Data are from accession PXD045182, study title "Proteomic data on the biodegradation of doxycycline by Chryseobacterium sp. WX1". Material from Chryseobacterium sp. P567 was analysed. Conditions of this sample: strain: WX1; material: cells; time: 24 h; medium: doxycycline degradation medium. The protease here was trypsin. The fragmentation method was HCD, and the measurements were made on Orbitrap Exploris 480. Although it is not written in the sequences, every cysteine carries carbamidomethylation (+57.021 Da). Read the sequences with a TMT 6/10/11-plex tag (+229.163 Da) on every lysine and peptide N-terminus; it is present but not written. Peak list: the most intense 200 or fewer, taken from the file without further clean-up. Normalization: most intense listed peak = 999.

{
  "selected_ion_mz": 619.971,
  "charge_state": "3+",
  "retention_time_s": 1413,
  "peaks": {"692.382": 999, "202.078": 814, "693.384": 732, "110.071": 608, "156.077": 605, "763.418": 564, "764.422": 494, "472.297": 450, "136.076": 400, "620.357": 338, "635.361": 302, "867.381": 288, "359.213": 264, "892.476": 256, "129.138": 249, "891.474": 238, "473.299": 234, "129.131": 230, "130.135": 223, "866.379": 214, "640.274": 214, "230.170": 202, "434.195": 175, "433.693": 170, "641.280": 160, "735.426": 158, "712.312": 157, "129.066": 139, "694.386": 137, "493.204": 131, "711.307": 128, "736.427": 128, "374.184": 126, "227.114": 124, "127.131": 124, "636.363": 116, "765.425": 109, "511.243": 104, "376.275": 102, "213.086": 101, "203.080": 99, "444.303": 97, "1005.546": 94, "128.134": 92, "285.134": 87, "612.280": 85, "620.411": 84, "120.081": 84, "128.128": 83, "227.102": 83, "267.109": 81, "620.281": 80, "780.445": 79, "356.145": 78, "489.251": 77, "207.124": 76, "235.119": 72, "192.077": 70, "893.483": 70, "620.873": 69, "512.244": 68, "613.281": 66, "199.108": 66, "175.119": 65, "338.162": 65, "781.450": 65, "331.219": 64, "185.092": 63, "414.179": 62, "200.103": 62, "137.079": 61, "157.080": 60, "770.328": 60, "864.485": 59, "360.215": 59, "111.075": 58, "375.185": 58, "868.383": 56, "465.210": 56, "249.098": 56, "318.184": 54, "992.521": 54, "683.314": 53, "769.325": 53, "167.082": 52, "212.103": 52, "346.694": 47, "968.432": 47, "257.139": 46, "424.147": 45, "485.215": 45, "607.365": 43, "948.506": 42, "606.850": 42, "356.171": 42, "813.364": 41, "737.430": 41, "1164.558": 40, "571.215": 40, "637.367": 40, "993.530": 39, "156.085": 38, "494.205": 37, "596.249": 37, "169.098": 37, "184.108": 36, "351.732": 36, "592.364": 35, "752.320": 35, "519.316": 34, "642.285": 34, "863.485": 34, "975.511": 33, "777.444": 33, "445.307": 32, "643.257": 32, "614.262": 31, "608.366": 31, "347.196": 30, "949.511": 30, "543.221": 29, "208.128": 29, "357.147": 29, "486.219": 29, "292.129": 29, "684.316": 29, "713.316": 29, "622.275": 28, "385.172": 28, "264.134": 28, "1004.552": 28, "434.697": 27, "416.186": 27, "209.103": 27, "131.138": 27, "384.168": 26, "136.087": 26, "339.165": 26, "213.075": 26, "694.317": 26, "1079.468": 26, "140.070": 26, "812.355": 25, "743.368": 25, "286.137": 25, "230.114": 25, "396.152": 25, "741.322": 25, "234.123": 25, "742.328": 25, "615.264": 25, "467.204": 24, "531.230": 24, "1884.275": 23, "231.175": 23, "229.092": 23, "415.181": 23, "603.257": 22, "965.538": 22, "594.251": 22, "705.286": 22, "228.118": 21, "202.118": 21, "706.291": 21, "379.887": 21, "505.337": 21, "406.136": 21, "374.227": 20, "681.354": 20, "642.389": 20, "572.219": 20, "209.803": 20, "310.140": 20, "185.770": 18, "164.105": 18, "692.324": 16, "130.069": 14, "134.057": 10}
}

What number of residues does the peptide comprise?
Its length is 14 residues.

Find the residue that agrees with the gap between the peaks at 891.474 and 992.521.
Measured gap 101.047 versus residue mass 101.048: a match to threonine (T).

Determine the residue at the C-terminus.
The residue is histidine (H).

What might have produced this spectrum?
EIYGAQTPEEHFAH - 0.99

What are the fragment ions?
| m/z | ion |
|---|---|
| 110.071 | imm. H |
| 111.075 | imm. H 13C |
| 120.081 | imm. F |
| 127.131 | reporter ion |
| 128.128 | reporter ion |
| 128.134 | reporter ion |
| 129.066 | int. GA |
| 129.131 | reporter ion |
| 129.138 | reporter ion |
| 130.069 | int. GA 13C |
| 130.135 | reporter ion |
| 131.138 | reporter ion |
| 136.076 | imm. Y |
| 137.079 | imm. Y 13C |
| 156.077 | y1 |
| 157.080 | y1 13C |
| 199.108 | int. TP |
| 200.103 | int. AQ |
| 202.118 | int. QT-CO |
| 209.103 | y2-H2O |
| 212.103 | int. QT-H2O |
| 227.102 | int. PE |
| 227.114 | y2 |
| 228.118 | y2 13C |
| 230.114 | int. QT |
| 230.170 | tag ion |
| 231.175 | tag ion 13C |
| 249.098 | int. EH-H2O |
| 257.139 | int. HF-CO |
| 267.109 | int. EH |
| 285.134 | int. HF |
| 286.137 | int. HF 13C |
| 292.129 | int. YGA |
| 331.219 | a1 |
| 356.145 | int. PEE |
| 356.171 | y3-H2O |
| 357.147 | int. PEE 13C |
| 359.213 | b1 |
| 360.215 | b1 13C |
| 374.184 | y3 |
| 375.185 | y3 13C |
| 385.172 | y6++ |
| 396.152 | int. EEH |
| 414.179 | int. EHF |
| 415.181 | int. EHF 13C |
| 433.693 | y7++ |
| 434.195 | y7++ 13C |
| 434.697 | y7++ 13C2 |
| 444.303 | a2 |
| 445.307 | a2 13C |
| 472.297 | b2 |
| 473.299 | b2 13C |
| 485.215 | int. EHFA |
| 486.219 | int. EHFA 13C |
| 493.204 | int. PEEH |
| 494.205 | int. PEEH 13C |
| 511.243 | y4 |
| 512.244 | y4 13C |
| 543.221 | int. EEHF |
| 607.365 | a3 |
| 608.366 | a3 13C |
| 612.280 | y11++ |
| 622.275 | y5-H2O |
| 635.361 | b3 |
| 636.363 | b3 13C |
| 637.367 | b3 13C2 |
| 640.274 | int. PEEHF |
| 641.280 | int. PEEHF 13C |
| 642.285 | int. PEEHF 13C2 |
| 692.382 | b4 |
| 693.384 | b4 13C |
| 694.386 | b4 13C2 |
| 711.307 | int. PEEHFA |
| 735.426 | a5 |
| 736.427 | a5 13C |
| 737.430 | a5 13C2 |
| 763.418 | b5 |
| 764.422 | b5 13C |
| 765.425 | b5 13C2 |
| 769.325 | y6 |
| 863.485 | a6 |
| 866.379 | y7 |
| 891.474 | b6 |
| 892.476 | b6 13C |
| 893.483 | b6 13C2 |
| 992.521 | b7 |
| 993.530 | b7 13C |

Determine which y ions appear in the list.
y1, y2, y3, y4, y6, y7 and y11.

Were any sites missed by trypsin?
No missed cleavages.

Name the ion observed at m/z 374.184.
The peak at m/z 374.184 belongs to y3, i.e. the last 3 residues (FAH), charge 1+.